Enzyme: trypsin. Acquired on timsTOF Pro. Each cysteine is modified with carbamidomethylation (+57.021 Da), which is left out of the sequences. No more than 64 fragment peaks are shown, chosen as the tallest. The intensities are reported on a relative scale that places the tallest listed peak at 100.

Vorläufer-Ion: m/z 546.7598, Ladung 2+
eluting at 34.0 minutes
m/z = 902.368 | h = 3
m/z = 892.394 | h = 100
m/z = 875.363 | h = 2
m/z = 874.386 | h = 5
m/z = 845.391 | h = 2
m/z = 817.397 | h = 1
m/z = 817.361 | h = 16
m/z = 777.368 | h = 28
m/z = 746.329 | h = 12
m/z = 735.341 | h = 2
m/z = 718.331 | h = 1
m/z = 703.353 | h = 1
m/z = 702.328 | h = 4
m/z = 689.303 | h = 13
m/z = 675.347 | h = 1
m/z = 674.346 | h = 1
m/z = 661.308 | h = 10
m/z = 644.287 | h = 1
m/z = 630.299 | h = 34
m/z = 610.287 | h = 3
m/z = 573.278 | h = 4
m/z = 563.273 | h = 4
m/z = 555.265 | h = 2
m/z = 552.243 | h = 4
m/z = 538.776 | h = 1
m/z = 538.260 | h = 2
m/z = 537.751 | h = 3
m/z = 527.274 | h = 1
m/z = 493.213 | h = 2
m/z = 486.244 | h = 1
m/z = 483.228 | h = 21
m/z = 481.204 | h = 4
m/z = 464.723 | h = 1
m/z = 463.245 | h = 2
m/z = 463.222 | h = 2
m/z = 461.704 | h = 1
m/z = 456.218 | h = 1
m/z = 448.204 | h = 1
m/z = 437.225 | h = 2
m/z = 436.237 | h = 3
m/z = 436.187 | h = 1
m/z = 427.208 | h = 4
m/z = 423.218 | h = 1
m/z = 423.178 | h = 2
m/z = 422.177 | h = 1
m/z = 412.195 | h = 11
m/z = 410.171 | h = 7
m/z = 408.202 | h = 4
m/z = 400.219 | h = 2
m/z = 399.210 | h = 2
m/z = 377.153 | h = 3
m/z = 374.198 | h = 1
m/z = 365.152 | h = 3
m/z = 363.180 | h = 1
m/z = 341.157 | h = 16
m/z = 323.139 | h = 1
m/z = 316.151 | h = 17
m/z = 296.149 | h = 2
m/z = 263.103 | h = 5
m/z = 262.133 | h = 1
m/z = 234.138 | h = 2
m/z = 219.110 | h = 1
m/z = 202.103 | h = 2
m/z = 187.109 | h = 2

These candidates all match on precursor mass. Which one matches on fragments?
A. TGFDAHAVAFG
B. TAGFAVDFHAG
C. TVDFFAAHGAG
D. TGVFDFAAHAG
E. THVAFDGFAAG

Choice C (TVDFFAAHGAG). b and y ions that find a matching peak: 0 for A, 0 for B, 9 for C, 1 for D and 0 for E.

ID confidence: 99%
Labelled peaks: 341.157 -> y4+ | 412.195 -> y5+ +A | 483.228 -> y6+ +A | 630.299 -> y7+ +F | 777.368 -> y8+ +F | 892.394 -> y9+ +D | 316.151 -> b3+ +TVD | 463.222 -> b4+ +F | 610.287 -> b5+ +F | 874.386 -> y9-H2O+ | 464.723 -> b9-H2O++ | 537.751 -> prec-H2O++ | 263.103 -> internal DF | 410.171 -> internal DFF | 427.208 -> internal FAAH